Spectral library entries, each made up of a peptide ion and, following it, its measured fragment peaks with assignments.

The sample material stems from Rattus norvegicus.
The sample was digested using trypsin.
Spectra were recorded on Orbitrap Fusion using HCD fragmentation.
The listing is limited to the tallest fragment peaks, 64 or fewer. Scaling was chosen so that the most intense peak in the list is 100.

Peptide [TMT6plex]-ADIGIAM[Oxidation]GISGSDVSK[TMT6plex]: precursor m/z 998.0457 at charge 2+
(136.075,2)
(138.055,7)
(143.118,4)
(156.238,2)
(173.149,6)
(175.119,3)
(175.157,3)
(176.160,5)
(186.153,6)
(188.160,10)
(188.166,2)
(201.123,4) = int. IS
(212.103,3)
(226.251,2)
(228.135,2)
(230.170,98) = intact tag
(235.591,2)
(248.181,10)
(273.212,15) = a1+
(286.139,3) = int. DIG
(297.192,2)
(301.208,18) = b1+
(301.243,3)
(305.182,2)
(325.187,3)
(344.250,7)
(347.120,4) = int. SGSD
(376.277,27) = y1+
(388.240,3) = a2+
(390.213,2)
(414.291,3)
(416.235,100) = b2+
(432.321,2)
(463.308,25) = y2+
(501.324,10) = a3+
(529.319,17) = b3+
(530.295,2)
(531.335,3)
(542.547,2)
(549.106,2)
(562.377,15) = y3+
(585.356,2)
(586.340,56) = b4+
(586.375,3)
(586.586,2)
(620.302,2)
(671.430,22) = a5+
(677.402,5) = y4+
(699.425,23) = b5+
(742.468,3) = a6+
(770.463,11) = b6+
(821.459,6) = y6+
(853.501,4) = b7-CH4SO+
(908.489,12) = y7+
(910.523,6) = b8-CH4SO+
(966.553,7)
(1021.574,3) = y8+
(1078.594,6) = y9+
(1110.840,2)
(1161.625,5) = y10-CH4SO+
(1233.667,4)
(1317.573,2)
(1505.439,4)
(1778.816,2)
Reliability: very strong

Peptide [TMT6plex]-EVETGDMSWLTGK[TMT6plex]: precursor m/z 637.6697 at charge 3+
(132.081,14)
(142.065,2)
(159.092,95) = imm W
(160.076,2)
(170.060,2)
(187.087,5)
(200.143,2)
(201.069,2) = int. MS-H2O
(211.087,2)
(215.139,2) = int. LT
(219.080,2) = int. MS
(228.113,2)
(230.170,24) = intact tag
(246.124,6) = int. SW-CO
(255.149,3)
(256.108,2) = int. SW-H2O
(272.176,4)
(274.103,5) = int. TGD
(274.119,5) = int. SW
(316.096,2)
(331.218,4) = a1+
(335.684,2)
(344.690,2)
(359.213,18) = b1+
(364.196,2)
(376.277,18) = y1+
(399.740,2)
(421.709,3)
(430.287,5) = a2+
(433.298,63) = y2+
(458.282,18) = b2+
(490.319,4)
(516.335,3) = y3-H2O+
(530.745,2)
(533.343,2)
(534.346,100) = y3+
(544.330,5)
(559.330,4) = a3+
(587.325,29) = b3+
(623.785,6)
(629.419,7) = y4-H2O+
(647.430,33) = y4+
(660.378,3) = a4+
(670.362,2) = b4-H2O+
(688.372,11) = b4+
(727.383,2) = b5-H2O+
(745.394,8) = b5+
(762.420,3)
(788.436,3)
(815.498,2) = y5-H2O+
(833.509,5) = y5+
(842.410,4) = b6-H2O+
(859.422,2)
(860.420,92) = b6+
(920.541,2) = y6+
(963.465,3) = a7+
(991.461,22) = b7+
(1048.482,2)
(1050.497,9) = a8+
(1060.482,37) = b8-H2O+
(1078.492,29) = b8+
(1135.513,2)
(1236.576,2)
(1246.559,2) = b9-H2O+
Reliability: very strong

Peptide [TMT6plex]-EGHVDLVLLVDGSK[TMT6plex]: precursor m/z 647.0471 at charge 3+
(120.081,14)
(132.102,2)
(136.076,3)
(175.119,7)
(185.165,2)
(227.102,2)
(230.170,26) = intact tag
(248.181,12)
(263.153,6)
(277.151,9) = b3++
(326.685,3) = b4++
(334.221,2)
(343.255,2)
(365.239,2)
(376.276,19) = y1+
(383.697,4)
(384.198,100) = b5++
(400.276,4)
(416.235,2) = b2+
(426.743,16)
(440.740,43) = b6++
(447.313,7)
(459.241,5)
(463.308,3) = y2+
(467.272,4)
(471.313,9)
(476.277,9)
(489.360,3)
(490.275,13) = b7++
(520.330,17) = y3+
(529.839,2)
(530.278,4)
(553.294,10) = b3+
(554.766,3)
(562.340,3)
(578.315,2)
(584.397,7)
(587.351,4)
(590.284,3)
(635.357,15) = y4+
(644.321,11)
(651.874,2)
(652.365,2) = b4+
(667.435,7)
(676.384,3)
(685.446,9)
(690.685,2)
(707.357,5)
(734.425,9) = y5+
(741.426,3)
(767.389,10) = b5+
(808.405,2)
(832.513,3)
(836.400,8)
(847.509,5) = y6+
(870.416,4)
(880.475,4) = b6+
(885.516,2)
(891.023,2)
(953.453,3)
(960.593,2) = y7+
(961.519,3)
(971.464,4)
(979.540,3) = b7+
Reliability: very strong